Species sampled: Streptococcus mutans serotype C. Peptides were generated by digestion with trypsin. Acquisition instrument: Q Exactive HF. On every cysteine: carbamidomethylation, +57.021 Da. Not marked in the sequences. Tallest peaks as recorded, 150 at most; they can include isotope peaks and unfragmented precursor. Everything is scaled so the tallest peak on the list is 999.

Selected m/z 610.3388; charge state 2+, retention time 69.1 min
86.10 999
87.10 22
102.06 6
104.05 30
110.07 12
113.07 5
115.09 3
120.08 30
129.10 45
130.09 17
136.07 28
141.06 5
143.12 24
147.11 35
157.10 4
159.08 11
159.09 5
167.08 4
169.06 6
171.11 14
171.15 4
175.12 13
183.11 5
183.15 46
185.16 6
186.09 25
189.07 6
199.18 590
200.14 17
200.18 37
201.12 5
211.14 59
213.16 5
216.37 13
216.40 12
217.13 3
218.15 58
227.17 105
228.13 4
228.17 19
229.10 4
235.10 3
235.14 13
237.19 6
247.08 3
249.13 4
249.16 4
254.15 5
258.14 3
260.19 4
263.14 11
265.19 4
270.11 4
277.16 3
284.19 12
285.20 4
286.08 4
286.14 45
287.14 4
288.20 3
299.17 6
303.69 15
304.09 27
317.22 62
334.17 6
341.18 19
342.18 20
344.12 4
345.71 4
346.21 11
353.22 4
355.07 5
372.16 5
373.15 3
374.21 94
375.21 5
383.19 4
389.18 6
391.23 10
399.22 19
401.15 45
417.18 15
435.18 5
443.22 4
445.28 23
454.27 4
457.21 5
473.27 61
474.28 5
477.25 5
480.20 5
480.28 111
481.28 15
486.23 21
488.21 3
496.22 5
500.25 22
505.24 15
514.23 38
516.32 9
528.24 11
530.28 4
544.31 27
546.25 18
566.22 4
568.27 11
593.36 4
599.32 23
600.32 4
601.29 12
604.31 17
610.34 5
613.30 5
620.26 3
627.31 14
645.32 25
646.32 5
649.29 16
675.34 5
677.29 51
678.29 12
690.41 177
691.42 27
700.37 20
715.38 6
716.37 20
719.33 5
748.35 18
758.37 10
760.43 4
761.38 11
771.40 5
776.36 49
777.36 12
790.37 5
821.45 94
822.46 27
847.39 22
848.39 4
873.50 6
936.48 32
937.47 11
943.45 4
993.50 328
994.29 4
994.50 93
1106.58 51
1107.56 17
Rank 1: IIGDMPIYVAK
Confidence: 0.99
Chemical formula: C57H94N12O15S; Calculated monoisotopic mass: 1218.6682 Da; Explained intensity: 80%; Bonds covered: 10 of 10; Observed mass: 1218.663 Da
Explained peaks: y1+ 147.11, y2+ 218.15, y3+ 317.22, y4+ 480.28, y5+ 593.36, y6+ 690.41, y6++ 345.71, y7+ 821.45, y8+ 936.48, y9+ 993.50, y10+ 1106.58, b2+ 227.17, b3+ 284.19, b4+ 399.22, b6+ 627.31, y1-H2O+ 129.10, y1-NH3+ 130.09, y2-H2O+ 200.14, y2-NH3+ 201.12, a2+ 199.18, a6+ 599.32, precursor++ 610.34, internal-IG-CO 143.12, internal-IG 171.11, internal-PI-CO 183.15, internal-PI 211.14, internal-MP 229.10, internal-YV-CO 235.14, internal-IY-CO 249.16, internal-YV 263.14, internal-IY 277.16, internal-IGD 286.14, internal-GDM 304.09, internal-YVA 334.17, internal-MPI 342.18, internal-DMP 344.12, internal-PIY 374.21, internal-GDMP 401.15, internal-IGDM 417.18, internal-DMPI 457.21, internal-PIYV 473.27, internal-MPIY 505.24, internal-PIYVA 544.31, imm. L/I 86.10, imm. M 104.05, imm. Y 136.07, imm. L/I 13C 87.10, a2+ 13C 200.18, b3+ 13C 285.20, internal-IGD 13C 287.14, internal-PIY 13C 375.21, internal-PIYV 13C 474.28, y4+ 13C 481.28, a6+ 13C 600.32, y6+ 13C 691.42, y7+ 13C 822.46, y9+ 13C 994.50